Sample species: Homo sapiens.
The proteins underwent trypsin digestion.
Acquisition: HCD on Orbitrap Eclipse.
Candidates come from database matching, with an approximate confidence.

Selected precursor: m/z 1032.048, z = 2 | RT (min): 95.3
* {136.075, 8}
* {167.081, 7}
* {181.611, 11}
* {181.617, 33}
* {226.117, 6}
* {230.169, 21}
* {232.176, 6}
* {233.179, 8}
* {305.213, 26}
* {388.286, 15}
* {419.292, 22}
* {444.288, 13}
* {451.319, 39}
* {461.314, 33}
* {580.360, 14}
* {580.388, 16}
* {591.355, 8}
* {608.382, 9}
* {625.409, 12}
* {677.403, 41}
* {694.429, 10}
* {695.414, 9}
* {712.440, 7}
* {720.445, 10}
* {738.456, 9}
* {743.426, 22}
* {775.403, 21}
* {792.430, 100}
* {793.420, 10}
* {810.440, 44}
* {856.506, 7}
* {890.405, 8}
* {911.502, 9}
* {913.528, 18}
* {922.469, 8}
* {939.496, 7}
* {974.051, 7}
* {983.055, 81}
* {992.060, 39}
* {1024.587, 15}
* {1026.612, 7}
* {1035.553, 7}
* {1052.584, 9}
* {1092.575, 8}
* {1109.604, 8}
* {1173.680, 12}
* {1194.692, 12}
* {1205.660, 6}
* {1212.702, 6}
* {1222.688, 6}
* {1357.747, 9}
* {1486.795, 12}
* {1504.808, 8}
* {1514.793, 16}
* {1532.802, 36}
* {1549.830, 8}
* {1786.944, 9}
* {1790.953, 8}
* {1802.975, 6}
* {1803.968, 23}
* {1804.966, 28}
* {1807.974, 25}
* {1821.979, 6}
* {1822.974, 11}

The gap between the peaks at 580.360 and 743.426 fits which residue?
Here the gap is 163.066, a match for tyrosine (Y) with its residue mass of 163.063.

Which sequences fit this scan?
[+304.2071]-RFS[+79.9663]DFLGLYEK[+304.2071]
Estimated probability: 0.99

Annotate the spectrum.
451.319 [y1+], 580.360 [y2+], 743.426 [y3+], 856.506 [y4+], 913.528 [y5+], 1026.612 [y6+], 1173.680 [y7+], 461.314 [b1+], 608.382 [b2+], 890.405 [b4+], 1504.808 [y10-H3PO4+], 591.355 [b2-NH3+], 677.403 [b3-H3PO4+], 792.430 [b4-H3PO4+], 939.496 [b5-H3PO4+], 1052.584 [b6-H3PO4+], 1109.604 [b7-H3PO4+], 1222.688 [b8-H3PO4+], 1514.793 [b10-H3PO4+], 580.388 [a2+], 983.055 [precursor-H3PO4++], 136.075 [Imm-Y], 305.213 [whole tag]

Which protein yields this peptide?
Sorting nexin-1 (SNX1, Q13596), residues 186 to 196.

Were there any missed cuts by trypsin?
Missed cleavages: 1; C-terminal to R1.

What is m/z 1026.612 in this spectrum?
The ion at m/z 1026.612 is y6+, corresponding to the last 6 residues (LGLYEK), charge 1+.

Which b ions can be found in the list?
b1, b2 and b4.